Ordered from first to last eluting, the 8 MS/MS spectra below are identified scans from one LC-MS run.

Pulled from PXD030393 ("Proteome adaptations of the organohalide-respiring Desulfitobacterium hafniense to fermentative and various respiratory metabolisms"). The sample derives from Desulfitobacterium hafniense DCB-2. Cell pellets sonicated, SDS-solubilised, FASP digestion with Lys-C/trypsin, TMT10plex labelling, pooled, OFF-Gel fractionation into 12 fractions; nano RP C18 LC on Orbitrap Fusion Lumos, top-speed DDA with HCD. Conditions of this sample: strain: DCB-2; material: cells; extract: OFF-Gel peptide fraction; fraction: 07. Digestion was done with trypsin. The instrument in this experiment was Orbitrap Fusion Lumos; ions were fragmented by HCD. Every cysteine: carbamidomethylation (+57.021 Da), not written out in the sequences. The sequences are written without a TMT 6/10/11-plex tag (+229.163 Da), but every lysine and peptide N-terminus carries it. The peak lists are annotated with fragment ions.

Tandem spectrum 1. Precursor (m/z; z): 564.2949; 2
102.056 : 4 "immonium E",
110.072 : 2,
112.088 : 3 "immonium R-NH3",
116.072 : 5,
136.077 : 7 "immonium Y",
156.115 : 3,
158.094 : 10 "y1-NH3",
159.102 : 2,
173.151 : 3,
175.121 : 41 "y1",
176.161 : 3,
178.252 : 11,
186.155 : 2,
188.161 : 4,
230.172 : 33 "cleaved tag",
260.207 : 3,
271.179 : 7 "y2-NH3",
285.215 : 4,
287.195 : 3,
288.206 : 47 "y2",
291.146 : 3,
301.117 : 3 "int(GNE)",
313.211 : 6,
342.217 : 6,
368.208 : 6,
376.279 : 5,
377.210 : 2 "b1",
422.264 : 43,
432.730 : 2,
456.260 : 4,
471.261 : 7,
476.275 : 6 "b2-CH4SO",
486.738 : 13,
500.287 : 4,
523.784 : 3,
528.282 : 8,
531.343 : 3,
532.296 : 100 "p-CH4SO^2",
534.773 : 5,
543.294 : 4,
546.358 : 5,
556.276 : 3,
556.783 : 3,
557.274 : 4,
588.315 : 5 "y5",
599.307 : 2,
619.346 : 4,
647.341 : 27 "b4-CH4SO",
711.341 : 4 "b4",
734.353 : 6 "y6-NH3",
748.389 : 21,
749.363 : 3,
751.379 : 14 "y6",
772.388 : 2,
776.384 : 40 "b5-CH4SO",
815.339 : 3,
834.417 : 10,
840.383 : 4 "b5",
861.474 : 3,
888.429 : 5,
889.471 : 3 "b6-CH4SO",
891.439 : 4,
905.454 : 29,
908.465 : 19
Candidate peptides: {"M[Oxidation]YGNEIR": "confident"}
PTMs: oxidation on M1
Molecular formula: C45[13C]4H79N12[15N]O15S
Error: +9.6 ppm
Explained intensity: 56%
Neutral mass: 1126.575 Da

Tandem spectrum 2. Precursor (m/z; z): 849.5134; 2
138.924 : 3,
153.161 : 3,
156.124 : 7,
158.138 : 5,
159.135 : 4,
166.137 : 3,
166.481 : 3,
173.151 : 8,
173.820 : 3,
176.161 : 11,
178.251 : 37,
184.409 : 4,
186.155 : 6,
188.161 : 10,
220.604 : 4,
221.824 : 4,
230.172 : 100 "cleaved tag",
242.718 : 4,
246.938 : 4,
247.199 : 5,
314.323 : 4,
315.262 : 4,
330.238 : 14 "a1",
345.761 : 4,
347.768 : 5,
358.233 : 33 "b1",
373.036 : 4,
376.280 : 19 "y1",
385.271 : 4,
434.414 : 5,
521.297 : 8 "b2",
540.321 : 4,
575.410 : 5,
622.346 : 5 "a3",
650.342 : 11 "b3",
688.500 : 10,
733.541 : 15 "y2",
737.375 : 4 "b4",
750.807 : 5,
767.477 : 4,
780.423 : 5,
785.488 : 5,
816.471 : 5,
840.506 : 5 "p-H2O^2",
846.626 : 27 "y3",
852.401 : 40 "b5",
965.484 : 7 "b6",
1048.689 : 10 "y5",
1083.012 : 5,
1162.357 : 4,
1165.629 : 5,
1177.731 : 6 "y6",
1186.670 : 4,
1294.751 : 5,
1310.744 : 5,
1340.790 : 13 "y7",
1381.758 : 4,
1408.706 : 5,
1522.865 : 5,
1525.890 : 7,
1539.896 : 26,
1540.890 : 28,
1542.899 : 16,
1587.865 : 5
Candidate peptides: {"QYESDLKK": "confident"}
PTMs: only the fixed ones
Molecular formula: C68[13C]12H131N14[15N]3O22
Error: +9.1 ppm
Explained intensity: 49%
Neutral mass: 1697.012 Da

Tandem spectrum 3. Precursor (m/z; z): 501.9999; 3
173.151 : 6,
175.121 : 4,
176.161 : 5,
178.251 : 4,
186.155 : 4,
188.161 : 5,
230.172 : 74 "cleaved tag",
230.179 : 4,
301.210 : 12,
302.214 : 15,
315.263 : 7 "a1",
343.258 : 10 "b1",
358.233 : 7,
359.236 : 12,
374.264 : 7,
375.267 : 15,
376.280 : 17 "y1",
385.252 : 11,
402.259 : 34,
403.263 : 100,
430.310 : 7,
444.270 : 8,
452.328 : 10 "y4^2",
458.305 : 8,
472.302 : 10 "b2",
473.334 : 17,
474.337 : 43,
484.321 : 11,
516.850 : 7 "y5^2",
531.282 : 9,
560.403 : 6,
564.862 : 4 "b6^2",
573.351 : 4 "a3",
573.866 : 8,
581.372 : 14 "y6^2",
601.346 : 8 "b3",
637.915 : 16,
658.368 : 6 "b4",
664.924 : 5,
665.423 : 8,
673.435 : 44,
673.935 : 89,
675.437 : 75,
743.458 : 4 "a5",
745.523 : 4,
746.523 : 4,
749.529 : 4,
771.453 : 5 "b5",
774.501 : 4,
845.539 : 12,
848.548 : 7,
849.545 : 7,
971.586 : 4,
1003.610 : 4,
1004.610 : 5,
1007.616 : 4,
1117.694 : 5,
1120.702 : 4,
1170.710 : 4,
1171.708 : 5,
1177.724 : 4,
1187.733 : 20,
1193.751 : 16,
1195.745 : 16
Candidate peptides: {"LEEGLKK": "fairly confident"}
PTMs: only the fixed ones
Molecular formula: C60[13C]12H125N12[15N]3O18
Error: +9.2 ppm
Explained intensity: 20%
Neutral mass: 1502.978 Da

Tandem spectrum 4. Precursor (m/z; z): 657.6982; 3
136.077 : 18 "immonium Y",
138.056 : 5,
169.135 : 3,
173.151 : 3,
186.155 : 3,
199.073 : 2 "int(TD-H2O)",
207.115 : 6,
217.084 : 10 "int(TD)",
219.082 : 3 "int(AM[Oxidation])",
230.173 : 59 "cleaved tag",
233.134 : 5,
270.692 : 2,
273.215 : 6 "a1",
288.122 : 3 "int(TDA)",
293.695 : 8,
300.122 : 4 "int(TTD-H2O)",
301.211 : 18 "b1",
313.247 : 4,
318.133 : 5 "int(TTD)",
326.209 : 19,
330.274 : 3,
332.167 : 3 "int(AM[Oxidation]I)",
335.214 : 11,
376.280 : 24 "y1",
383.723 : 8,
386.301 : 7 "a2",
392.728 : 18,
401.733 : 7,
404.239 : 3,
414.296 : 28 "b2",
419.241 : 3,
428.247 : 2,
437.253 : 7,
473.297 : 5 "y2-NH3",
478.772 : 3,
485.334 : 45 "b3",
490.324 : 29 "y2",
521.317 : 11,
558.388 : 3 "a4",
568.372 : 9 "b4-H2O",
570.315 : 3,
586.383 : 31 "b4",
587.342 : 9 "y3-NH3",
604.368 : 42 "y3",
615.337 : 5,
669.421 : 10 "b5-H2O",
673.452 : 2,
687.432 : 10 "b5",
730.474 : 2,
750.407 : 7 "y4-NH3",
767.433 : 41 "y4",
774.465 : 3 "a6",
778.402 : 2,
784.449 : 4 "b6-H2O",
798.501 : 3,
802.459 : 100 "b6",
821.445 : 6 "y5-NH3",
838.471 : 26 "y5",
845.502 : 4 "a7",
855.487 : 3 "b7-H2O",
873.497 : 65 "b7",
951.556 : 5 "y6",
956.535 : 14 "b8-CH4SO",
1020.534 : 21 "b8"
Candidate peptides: {"AIATTDAM[Oxidation]IAYNNK": "confident"}
PTMs: oxidation on M8
Molecular formula: C80[13C]8H145N19[15N]2O27S
Error: +9.1 ppm
Explained intensity: 82%
Neutral mass: 1970.073 Da

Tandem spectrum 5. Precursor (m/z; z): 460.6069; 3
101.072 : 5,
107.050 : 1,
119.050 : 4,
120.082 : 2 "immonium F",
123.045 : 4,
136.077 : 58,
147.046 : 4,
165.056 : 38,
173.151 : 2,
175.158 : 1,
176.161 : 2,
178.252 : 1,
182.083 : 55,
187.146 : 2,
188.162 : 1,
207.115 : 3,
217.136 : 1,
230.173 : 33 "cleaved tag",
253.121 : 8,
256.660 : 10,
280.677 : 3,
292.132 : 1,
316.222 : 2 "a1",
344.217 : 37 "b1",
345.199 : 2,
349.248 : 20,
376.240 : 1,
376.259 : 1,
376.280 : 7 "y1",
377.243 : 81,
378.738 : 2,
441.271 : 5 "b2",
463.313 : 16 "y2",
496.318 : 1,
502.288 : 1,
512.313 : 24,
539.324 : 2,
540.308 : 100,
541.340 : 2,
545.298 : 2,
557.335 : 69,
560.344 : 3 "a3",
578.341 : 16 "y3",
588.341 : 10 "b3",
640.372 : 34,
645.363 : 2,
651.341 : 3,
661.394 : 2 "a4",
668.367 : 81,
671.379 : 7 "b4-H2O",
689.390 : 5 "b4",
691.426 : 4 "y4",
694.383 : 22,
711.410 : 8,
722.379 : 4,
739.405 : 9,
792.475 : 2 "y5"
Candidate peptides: {"NPFTLDSK": "fairly confident"}
PTMs: only the fixed ones
Molecular formula: C57[13C]8H104N12[15N]2O18
Error: +9.2 ppm
Explained intensity: 18%
Neutral mass: 1378.799 Da

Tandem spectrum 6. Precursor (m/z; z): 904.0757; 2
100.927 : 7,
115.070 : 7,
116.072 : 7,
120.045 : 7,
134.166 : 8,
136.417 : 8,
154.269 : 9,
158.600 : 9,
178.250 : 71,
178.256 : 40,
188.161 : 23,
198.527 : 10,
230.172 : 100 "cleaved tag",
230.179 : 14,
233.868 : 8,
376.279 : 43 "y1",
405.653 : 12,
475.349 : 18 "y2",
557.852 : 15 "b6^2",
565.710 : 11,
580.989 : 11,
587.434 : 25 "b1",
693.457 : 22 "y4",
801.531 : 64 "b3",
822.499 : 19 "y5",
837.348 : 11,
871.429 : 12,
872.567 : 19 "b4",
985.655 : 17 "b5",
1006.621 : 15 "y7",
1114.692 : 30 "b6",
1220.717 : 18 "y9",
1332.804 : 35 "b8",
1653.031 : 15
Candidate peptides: {"KVDAIEFAVK": "confident"}
PTMs: only the fixed ones
Molecular formula: C76[13C]12H146N15[15N]3O21
Error: +8.0 ppm
Explained intensity: 60%
Neutral mass: 1806.137 Da

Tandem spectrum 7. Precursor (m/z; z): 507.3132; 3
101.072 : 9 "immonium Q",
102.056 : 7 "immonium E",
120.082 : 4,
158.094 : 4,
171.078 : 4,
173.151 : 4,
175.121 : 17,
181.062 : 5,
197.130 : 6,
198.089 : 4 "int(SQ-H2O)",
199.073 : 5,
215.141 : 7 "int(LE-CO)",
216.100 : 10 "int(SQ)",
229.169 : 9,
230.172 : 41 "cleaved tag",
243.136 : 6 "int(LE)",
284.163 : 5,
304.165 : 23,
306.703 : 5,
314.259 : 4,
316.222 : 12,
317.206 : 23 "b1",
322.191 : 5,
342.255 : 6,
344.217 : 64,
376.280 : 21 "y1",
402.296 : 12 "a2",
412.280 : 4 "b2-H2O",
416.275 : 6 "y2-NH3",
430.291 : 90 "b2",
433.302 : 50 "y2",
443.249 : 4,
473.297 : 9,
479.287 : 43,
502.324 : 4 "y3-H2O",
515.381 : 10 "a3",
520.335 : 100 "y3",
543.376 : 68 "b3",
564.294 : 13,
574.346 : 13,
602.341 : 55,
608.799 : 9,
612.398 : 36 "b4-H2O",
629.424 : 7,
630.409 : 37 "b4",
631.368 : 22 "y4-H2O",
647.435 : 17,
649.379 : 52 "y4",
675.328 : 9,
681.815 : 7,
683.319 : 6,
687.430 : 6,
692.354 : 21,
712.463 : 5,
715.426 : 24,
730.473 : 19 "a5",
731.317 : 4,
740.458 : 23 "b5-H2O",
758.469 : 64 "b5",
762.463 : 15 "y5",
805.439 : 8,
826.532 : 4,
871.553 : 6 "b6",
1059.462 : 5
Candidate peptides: {"SLISQLESGK": "confident"}
PTMs: only the fixed ones
Molecular formula: C61[13C]8H120N14[15N]2O21
Error: +10.2 ppm
Explained intensity: 62%
Neutral mass: 1518.918 Da

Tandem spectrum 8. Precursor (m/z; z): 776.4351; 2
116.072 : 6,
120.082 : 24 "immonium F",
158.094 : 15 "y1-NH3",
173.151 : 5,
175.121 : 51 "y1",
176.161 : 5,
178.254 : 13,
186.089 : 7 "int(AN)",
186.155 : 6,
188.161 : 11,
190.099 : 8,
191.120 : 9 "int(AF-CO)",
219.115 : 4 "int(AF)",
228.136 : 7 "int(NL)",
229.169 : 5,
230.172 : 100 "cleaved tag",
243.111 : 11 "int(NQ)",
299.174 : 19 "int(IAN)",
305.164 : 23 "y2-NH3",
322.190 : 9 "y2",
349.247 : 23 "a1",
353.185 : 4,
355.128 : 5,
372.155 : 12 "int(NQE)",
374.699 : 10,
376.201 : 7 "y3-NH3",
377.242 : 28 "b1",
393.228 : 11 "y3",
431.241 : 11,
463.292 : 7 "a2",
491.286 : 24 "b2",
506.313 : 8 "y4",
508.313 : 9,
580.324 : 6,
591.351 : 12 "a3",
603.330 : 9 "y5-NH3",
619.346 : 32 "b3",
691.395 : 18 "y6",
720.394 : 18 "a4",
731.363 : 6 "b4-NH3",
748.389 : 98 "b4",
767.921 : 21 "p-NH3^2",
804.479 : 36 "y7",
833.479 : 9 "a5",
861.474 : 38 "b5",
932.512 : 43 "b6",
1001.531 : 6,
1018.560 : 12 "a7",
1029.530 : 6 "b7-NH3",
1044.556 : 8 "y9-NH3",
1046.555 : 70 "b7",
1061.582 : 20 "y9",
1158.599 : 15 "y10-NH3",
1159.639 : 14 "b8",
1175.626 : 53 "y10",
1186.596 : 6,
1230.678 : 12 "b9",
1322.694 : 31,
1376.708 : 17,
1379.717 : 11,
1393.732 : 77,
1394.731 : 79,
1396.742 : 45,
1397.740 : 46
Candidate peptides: {"FNQEIANLAFR": "confident"}
PTMs: only the fixed ones
Molecular formula: C68[13C]4H111N18[15N]O19
Error: +9.6 ppm
Explained intensity: 69%
Neutral mass: 1550.856 Da